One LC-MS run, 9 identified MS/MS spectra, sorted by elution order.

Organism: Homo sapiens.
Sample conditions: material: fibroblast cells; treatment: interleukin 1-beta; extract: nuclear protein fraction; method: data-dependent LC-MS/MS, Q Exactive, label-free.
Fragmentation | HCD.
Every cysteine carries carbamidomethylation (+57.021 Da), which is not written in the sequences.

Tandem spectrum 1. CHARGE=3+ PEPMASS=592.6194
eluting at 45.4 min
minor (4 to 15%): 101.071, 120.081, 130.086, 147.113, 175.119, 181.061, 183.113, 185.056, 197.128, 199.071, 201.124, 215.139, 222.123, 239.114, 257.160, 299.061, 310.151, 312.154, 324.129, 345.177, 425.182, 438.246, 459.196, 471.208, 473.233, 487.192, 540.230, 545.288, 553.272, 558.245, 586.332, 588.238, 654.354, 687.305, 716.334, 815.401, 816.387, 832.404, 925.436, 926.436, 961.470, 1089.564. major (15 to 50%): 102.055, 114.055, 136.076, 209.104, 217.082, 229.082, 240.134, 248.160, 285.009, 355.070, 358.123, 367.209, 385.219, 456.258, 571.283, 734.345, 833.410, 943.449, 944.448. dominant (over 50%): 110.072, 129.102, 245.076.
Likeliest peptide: (ac)-ADELSEKQVYDAHTK [99%]
Matched intensity: 81%
From protein: Caveolin-1 (CAV1, Q03135)
Protein's organism: Homo sapiens
Annotated peaks: [(129.102, "y1-H2O+"), (245.076, "int DE"), (110.072, "imm. H"), (734.345, "y6+"), (229.082, "b2+"), (114.055, "b1+"), (136.076, "imm. Y"), (456.258, "y4+"), (358.123, "b3+"), (833.410, "y7+"), (102.055, "imm. E"), (571.283, "y5+"), (217.082, "int SE"), (248.160, "y2+"), (944.448, "y8-NH3+"), (209.104, "int AH"), (367.209, "y3-H2O+"), (385.219, "y3+"), (471.208, "b4+"), (438.246, "y4-H2O+"), (716.334, "y6-H2O+"), (961.470, "y8+"), (473.233, "int SEKQ"), (239.114, "int HT"), (101.071, "imm. Q"), (147.113, "y1+"), (815.401, "y7-H2O+"), (130.086, "y1-NH3+"), (310.151, "int AHT"), (199.071, "int SE-H2O"), (487.192, "int YDAH"), (545.288, "y9++"), (925.436, "b8-H2O+"), (553.272, "y5-H2O+"), (183.113, "int LS-H2O"), (345.177, "int SEK"), (1089.564, "y9+"), (687.305, "b12-H2O++"), (558.245, "b5+"), (816.387, "y7-NH3+"), (201.124, "int LS"), (324.129, "int DAH"), (257.160, "int KQ"), (540.230, "b5-H2O+")]

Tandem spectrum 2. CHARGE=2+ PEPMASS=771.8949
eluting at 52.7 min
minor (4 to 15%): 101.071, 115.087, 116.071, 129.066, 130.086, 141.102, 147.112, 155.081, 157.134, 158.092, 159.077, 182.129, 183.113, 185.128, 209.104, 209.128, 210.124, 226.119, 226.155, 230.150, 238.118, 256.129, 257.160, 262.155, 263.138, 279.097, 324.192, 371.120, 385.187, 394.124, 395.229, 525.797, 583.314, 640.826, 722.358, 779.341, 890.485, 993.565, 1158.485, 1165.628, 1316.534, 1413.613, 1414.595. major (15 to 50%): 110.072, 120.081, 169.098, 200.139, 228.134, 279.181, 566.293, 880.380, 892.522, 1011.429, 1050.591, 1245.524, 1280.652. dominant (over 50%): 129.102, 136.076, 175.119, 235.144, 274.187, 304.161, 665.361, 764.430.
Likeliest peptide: VYDDGTKVVYEVR [99%]
Matched intensity: 51%
Annotated peaks: [(136.076, "imm. Y"), (764.430, "y6+"), (274.187, "y2+"), (175.119, "y1+"), (665.361, "y5+"), (235.144, "a2+"), (566.293, "y4+"), (892.522, "y7+"), (1050.591, "y9+"), (1280.652, "y11+"), (1165.628, "y10+"), (722.358, "y12++"), (993.565, "y8+"), (230.150, "int TK"), (263.138, "b2+"), (583.314, "y10++"), (158.092, "y1-NH3+"), (394.124, "int YDD"), (279.097, "int YD"), (640.826, "y11++"), (525.797, "y9++"), (257.160, "y2-NH3+"), (159.077, "int GT")]

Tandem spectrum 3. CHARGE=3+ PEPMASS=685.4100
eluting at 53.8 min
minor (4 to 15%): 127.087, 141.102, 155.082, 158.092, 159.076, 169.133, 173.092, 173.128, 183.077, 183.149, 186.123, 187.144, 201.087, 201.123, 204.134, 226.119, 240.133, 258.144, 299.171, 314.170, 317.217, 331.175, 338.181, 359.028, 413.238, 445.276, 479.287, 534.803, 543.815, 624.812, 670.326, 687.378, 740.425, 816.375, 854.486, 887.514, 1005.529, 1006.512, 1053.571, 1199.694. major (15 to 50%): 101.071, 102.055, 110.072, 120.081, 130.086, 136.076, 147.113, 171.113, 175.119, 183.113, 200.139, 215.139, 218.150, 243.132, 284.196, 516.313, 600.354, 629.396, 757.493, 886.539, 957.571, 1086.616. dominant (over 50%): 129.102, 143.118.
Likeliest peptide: (ac)-TERKKAVIEAEKIAQVAK [90%]
Matched intensity: 47%
From protein: Erlin-1 (ERLIN1, O75477)
Protein's organism: Homo sapiens
Annotated peaks: [(129.102, "y1-H2O+"), (147.113, "y1+"), (130.086, "y1-NH3+"), (957.571, "y9+"), (1086.616, "y10+"), (218.150, "y2+"), (516.313, "y5+"), (600.354, "y11++"), (629.396, "y6+"), (102.055, "imm. E"), (284.196, "int AVI"), (101.071, "imm. Q"), (886.539, "y8+"), (757.493, "y7+"), (200.139, "y2-H2O+"), (201.123, "y2-NH3+"), (1199.694, "y11+"), (314.170, "int IEA"), (543.815, "y10++"), (317.217, "y3+"), (479.287, "y9++"), (534.803, "y10-H2O++"), (445.276, "y4+"), (299.171, "int AQV"), (413.238, "int AVIE")]

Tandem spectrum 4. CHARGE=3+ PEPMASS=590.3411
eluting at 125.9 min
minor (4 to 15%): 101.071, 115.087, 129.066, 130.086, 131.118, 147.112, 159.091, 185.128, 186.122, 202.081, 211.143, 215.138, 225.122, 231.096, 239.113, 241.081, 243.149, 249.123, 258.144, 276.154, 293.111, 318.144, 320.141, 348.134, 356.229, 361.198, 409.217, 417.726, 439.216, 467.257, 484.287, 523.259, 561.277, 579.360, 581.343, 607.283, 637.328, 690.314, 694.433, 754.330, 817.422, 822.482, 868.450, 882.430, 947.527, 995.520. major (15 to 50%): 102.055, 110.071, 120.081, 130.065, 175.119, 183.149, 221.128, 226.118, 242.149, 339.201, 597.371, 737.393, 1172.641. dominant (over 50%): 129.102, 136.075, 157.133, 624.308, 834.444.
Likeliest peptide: IQNKLPQLPITNFSR [99%]
Matched intensity: 39%
From protein: Filamin-A (FLNA, P21333)
Protein's organism: Homo sapiens
Annotated peaks: [(834.444, "y7+"), (624.308, "y5+"), (120.081, "imm. F"), (737.393, "y6+"), (175.119, "y1+"), (597.371, "b5+"), (242.149, "b2+"), (1172.641, "y10+"), (339.201, "b6-NH3++"), (356.229, "int NKL"), (947.527, "y8+"), (467.257, "b4-NH3+"), (225.122, "b2-NH3+"), (523.259, "y4+"), (409.217, "y3+"), (579.360, "b5-H2O+"), (822.482, "b7+"), (101.071, "imm. Q"), (817.422, "y7-NH3+"), (484.287, "b4+"), (417.726, "y7++"), (607.283, "y5-NH3+")]

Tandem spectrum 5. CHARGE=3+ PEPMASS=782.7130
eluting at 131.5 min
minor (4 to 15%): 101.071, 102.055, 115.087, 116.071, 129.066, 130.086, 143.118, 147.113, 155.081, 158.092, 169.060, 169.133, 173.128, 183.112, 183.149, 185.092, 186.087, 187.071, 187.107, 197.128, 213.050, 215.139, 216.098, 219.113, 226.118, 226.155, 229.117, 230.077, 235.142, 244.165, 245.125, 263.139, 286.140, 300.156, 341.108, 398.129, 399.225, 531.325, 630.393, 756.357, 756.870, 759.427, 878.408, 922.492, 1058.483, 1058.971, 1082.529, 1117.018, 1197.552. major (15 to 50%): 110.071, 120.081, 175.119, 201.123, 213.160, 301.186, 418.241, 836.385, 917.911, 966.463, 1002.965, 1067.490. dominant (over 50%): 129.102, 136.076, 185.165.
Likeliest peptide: LVEGLYCGTRDCYEVLGVSR [99%]
Matched intensity: 59%
From protein: DnaJ homolog subfamily C member 25 (DNAJC25, Q9H1X3)
Protein's organism: Homo sapiens
Annotated peaks: [(185.165, "a2+"), (136.076, "imm. Y"), (1067.490, "y18++"), (1002.965, "y17++"), (213.160, "b2+"), (175.119, "y1+"), (917.911, "y15++"), (836.385, "y14++"), (201.123, "int VE-CO"), (418.241, "y4+"), (630.393, "y6+"), (531.325, "y5+"), (229.117, "int VE"), (1058.483, "y18-H2O++"), (187.071, "int EG"), (1082.529, "y9+"), (286.140, "int VEG"), (756.357, "y13++"), (187.107, "int VS"), (245.125, "y2-NH3+"), (1058.971, "y18-NH3++"), (300.156, "int EGL"), (1197.552, "y10+"), (102.055, "imm. E"), (399.225, "b4+"), (922.492, "y8+"), (169.060, "int EG-H2O"), (1117.018, "y19++"), (158.092, "y1-NH3+"), (759.427, "y7+")]

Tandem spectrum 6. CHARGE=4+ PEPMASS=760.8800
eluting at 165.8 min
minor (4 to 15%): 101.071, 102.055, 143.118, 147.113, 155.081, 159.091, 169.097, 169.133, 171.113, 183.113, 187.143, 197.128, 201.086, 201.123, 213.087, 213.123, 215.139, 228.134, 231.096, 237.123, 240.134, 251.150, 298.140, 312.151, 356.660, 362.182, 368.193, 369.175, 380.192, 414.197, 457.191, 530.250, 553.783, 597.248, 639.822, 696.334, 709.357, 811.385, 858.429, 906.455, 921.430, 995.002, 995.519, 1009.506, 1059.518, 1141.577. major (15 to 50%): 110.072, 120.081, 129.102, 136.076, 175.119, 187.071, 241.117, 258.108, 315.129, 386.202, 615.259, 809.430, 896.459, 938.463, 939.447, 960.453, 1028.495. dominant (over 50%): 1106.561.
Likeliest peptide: PTEETGPVAGILDTETLEKVSITEAM(ox)HR [90%]
Matched intensity: 40%
From protein: Plectin (PLEC, Q15149)
Protein's organism: Homo sapiens
Annotated peaks: [(1106.561, "y20-H2O++"), (110.072, "imm. H"), (175.119, "y1+"), (939.447, "b10+"), (960.453, "y8+"), (896.459, "y8-CH4SO+"), (615.259, "b6+"), (809.430, "y22+++"), (938.463, "y16++"), (811.385, "b8+"), (1059.518, "y9+"), (921.430, "b10-H2O+"), (597.248, "b6-H2O+"), (530.250, "y4+"), (171.113, "a2+"), (228.134, "int VAG"), (995.002, "y17++"), (102.055, "imm. E"), (457.191, "b4+"), (906.455, "y16-CH4SO++")]

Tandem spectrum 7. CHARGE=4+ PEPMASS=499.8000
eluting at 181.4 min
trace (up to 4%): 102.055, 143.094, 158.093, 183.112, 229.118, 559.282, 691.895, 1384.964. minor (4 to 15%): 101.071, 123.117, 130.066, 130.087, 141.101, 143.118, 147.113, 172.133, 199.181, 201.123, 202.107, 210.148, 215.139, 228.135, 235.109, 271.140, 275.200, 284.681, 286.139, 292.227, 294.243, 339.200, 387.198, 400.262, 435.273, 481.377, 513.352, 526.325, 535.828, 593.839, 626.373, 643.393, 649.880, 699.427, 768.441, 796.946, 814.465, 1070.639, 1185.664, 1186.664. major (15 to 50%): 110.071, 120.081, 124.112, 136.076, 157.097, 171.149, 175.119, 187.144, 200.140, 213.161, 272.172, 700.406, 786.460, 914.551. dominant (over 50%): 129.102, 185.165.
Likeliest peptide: LVGVNLTLDGVKSWLKPR selected as M+1 [85%]
Matched intensity: 38%
From protein: ATP-citrate synthase (ACLY, P53396)
Protein's organism: Homo sapiens
Annotated peaks: [(185.165, "a2+"), (786.460, "y6+"), (272.172, "y2+"), (914.551, "y7+"), (213.161, "b2+"), (175.119, "y1+"), (700.406, "y12++"), (649.880, "y11++"), (699.427, "y5+"), (1070.639, "y9+"), (271.140, "int GVN"), (535.828, "y9++"), (1186.664, "y10+ isotope"), (513.352, "y4+"), (400.262, "y3+"), (286.139, "int LDG"), (1185.664, "y10+"), (768.441, "y6-H2O+"), (158.093, "y1-NH3+"), (691.895, "y12-NH3++")]

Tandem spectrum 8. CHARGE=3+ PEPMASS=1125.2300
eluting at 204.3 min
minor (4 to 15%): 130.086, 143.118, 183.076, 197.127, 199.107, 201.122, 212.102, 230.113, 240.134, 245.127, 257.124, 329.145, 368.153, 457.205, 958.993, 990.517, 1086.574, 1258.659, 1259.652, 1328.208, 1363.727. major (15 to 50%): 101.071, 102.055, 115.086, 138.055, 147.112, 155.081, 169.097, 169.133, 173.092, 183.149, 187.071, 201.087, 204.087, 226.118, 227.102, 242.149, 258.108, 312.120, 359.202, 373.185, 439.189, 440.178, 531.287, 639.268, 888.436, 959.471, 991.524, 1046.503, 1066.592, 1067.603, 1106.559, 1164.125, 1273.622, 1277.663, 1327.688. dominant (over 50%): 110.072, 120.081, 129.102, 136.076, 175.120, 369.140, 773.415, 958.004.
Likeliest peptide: EAEGAQAVTQLM(ox)VDRLPQFVQSADLEVQER [90%]
Matched intensity: 41%
From protein: AP-3 complex subunit delta-1 (AP3D1, O14617)
Protein's organism: Homo sapiens
Annotated peaks: [(773.415, "y6+"), (120.081, "imm. F"), (369.140, "b4-H2O+"), (958.004, "y16++"), (175.120, "y1+"), (101.071, "imm. Q"), (531.287, "y4+"), (440.178, "b5-H2O+"), (258.108, "int AEG"), (639.268, "b7-H2O+"), (373.185, "int PQF"), (201.087, "b2+"), (102.055, "a1+"), (1046.503, "y9+"), (959.471, "y8+"), (1273.622, "y11+"), (173.092, "a2+"), (888.436, "y7+"), (312.120, "b3-H2O+"), (329.145, "int AEGA"), (183.076, "b2-H2O+"), (257.124, "int GAQ")]

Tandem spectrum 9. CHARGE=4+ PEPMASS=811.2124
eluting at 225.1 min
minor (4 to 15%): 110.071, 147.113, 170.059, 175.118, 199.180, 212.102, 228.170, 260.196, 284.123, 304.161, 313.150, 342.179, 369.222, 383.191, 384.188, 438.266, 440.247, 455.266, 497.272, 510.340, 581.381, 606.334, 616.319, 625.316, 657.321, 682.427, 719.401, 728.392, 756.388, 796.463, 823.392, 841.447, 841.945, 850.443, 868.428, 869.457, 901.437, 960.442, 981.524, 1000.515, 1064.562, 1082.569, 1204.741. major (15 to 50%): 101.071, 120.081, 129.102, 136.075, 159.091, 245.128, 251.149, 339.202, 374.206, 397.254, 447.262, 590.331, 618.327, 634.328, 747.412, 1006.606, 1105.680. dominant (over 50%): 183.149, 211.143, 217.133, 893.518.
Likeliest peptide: PFPLYPGEVLEKDITPLQVVLPNTALHLK [99%]
Matched intensity: 84%
From protein: Major vault protein (MVP, Q14764)
Protein's organism: Homo sapiens
Annotated peaks: [(893.518, "y8+"), (217.133, "a2+"), (211.143, "int PL"), (183.149, "int PL-CO"), (339.202, "int PLQ"), (245.128, "b2+"), (374.206, "int PLY"), (618.327, "b5+"), (1006.606, "y9+"), (634.328, "int PNTALH"), (397.254, "y3+"), (120.081, "imm. F"), (447.262, "y8++"), (129.102, "y1-H2O+"), (1105.680, "y10+"), (251.149, "int LH"), (590.331, "a5+"), (101.071, "imm. Q"), (136.075, "imm. Y"), (110.071, "imm. H"), (796.463, "y7+"), (455.266, "b4+"), (284.123, "int PGE"), (682.427, "y6+"), (510.340, "y4+"), (383.191, "int PGEV"), (841.945, "b15-NH3++"), (438.266, "y8-H2O++"), (850.443, "b15++"), (497.272, "int PNTAL"), (212.102, "int PN"), (1204.741, "y11+"), (384.188, "int PNTA"), (342.179, "b3+"), (901.437, "b8+"), (841.447, "b15-H2O++"), (625.316, "int PGEVLE"), (260.196, "y2+"), (369.222, "y10+++"), (440.247, "int TPLQ"), (657.321, "int PLYPGE"), (313.150, "int PNT"), (581.381, "y5+"), (147.113, "y1+"), (1000.515, "b9+")]